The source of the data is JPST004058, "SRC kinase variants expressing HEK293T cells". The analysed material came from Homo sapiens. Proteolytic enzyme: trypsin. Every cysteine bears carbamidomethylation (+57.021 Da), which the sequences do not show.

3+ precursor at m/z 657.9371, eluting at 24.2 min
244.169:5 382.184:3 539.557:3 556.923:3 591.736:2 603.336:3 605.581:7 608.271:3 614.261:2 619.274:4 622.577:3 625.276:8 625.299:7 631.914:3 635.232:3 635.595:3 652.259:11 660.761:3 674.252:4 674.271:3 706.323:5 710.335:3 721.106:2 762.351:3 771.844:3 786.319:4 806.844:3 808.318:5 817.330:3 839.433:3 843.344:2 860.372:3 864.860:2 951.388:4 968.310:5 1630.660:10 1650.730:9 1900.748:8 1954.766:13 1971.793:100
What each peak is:
m/z 1971.793: prec
m/z 652.259: prec-NH3(3+)
m/z 1630.660: b14-H3PO4
m/z 625.276: prec-H3PO4(3+)
m/z 1900.748: y15
m/z 625.299: y5
m/z 244.169: y2
m/z 968.310: b8
m/z 674.252: b11(2+)
m/z 608.271: y5-NH3
m/z 762.351: y6
Call: ASENGHY(ph)ELEHLST(ph)PK, 35%; or AS(ph)ENGHYELEHLST(ph)PK, 30%; or ASENGHY(ph)ELEHLS(ph)TPK, 10%; or AS(ph)ENGHYELEHLS(ph)TPK, 10%
Localization is not certain.